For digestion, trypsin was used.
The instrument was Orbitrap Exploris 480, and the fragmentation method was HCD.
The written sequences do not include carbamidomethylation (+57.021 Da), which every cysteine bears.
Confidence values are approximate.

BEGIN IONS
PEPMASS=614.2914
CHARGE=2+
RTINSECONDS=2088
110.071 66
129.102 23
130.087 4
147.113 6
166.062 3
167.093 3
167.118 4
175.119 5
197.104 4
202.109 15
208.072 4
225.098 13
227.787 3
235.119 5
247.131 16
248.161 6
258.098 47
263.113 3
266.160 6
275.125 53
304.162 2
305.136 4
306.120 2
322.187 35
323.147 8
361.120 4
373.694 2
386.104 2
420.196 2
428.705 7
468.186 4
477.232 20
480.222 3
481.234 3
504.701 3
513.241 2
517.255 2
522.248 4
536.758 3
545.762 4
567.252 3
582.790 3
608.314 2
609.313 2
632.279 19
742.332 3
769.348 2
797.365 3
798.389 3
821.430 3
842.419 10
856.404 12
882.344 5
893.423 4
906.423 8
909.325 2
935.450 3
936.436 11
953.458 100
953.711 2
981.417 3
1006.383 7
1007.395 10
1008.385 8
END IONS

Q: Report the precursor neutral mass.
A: The expression (m/z − 1.00728) × 2 evaluates to 1226.568 Da.

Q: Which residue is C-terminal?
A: It is arginine (R).

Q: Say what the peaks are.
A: 175.119: y1 | 322.187: y2 | 856.404: y7 | 428.705: y7^2+ | 953.458: y8 | 477.232: y8^2+ | 545.762: y9^2+ | 275.125: b2 | 742.332: y6-NH3 | 420.196: y7-NH3^2+ | 935.450: y8-H2O | 936.436: y8-NH3 | 536.758: y9-H2O^2+ | 247.131: a2 | 235.119: internal HP | 323.147: internal NHA | 517.255: internal PPNHA | 632.279: internal PPNHAD | 110.071: imm. H

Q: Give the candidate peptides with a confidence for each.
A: HHPPNHADFR
Posterior probability: 99%